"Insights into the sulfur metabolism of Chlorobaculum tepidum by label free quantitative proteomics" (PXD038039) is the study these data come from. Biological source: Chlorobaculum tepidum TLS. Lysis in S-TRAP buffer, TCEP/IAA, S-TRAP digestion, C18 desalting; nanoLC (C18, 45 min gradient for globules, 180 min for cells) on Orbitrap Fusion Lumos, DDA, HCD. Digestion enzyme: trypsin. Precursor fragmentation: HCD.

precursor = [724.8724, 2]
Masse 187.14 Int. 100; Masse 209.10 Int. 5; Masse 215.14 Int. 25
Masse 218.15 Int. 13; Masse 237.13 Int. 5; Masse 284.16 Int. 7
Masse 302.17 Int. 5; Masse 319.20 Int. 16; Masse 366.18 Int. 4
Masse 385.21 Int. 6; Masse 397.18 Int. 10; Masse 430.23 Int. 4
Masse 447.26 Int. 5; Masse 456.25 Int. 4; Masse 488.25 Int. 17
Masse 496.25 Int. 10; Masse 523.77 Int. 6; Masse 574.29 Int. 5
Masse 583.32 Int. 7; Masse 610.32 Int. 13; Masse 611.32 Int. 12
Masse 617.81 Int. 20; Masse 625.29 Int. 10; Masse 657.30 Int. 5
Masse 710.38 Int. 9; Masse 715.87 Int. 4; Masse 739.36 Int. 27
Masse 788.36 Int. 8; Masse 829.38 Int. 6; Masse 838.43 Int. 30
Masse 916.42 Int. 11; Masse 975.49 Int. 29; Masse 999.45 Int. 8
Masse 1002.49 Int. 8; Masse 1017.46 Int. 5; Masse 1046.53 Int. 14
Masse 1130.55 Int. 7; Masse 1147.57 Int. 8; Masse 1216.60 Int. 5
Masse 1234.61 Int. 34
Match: TISTAHVEYQTAK, 99%
Formula: C63H101N17O22
Calculated mass: 1447.7307 Da
Precursor error: -0.3 ppm
Bond coverage: 10 of 12
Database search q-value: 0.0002
Protein match: Elongation factor Tu (tuf, Q8KAH0)
Specificity: one end was not made by the enzyme
Stretches of unproven order: T1-I2, A12-K13
Fragment ions: a2 at 187.14, y11 at 1234.61, y7 at 838.43, y8 at 975.49, y6 at 739.36, b2 at 215.14, y11++ at 617.81, y8++ at 488.25, y3 at 319.20, y9 at 1046.53, y2 at 218.15, y5 at 610.32, b6 at 611.32, int. STAH at 397.18, b7 at 710.38, b9 at 1002.49, y10 at 1147.57, a6 at 583.32, b3-H2O at 284.16, b10 at 1130.55, b4-H2O at 385.21, y9++ at 523.77, y11-H2O at 1216.60, int. AH at 209.10, b3 at 302.17, y4 at 447.26, y10++ at 574.29, int. HV at 237.13, b5-H2O at 456.25, p-H2O++ at 715.87, y4-NH3 at 430.23, int. HVE at 366.18